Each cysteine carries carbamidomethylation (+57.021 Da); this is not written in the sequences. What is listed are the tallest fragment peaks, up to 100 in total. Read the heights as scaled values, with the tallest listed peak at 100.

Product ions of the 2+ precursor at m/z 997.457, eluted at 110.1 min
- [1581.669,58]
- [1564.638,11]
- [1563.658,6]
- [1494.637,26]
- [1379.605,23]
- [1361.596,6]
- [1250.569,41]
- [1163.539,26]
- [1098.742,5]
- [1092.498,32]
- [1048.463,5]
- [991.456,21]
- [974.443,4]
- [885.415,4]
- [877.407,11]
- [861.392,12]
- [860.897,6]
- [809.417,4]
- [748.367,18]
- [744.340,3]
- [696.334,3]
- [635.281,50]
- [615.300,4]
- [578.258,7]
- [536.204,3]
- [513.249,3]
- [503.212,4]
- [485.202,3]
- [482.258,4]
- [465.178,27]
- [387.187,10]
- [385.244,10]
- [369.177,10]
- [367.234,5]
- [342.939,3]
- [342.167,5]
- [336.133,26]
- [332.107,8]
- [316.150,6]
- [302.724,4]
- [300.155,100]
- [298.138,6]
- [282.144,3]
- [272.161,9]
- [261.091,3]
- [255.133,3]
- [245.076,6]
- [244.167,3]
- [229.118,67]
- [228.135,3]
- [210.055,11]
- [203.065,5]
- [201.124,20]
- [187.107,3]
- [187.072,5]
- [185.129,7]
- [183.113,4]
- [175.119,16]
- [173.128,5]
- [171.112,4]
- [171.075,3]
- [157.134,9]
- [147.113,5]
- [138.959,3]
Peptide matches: not identified

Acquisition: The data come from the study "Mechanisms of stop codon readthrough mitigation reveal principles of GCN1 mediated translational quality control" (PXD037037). The study covers Caenorhabditis elegans and Homo sapiens. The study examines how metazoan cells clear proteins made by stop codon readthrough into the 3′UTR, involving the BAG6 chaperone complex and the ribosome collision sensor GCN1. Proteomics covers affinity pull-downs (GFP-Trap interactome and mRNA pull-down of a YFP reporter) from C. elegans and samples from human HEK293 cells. Digestion was done with trypsin. MS2 spectra: HCD, acquired on Q Exactive HF.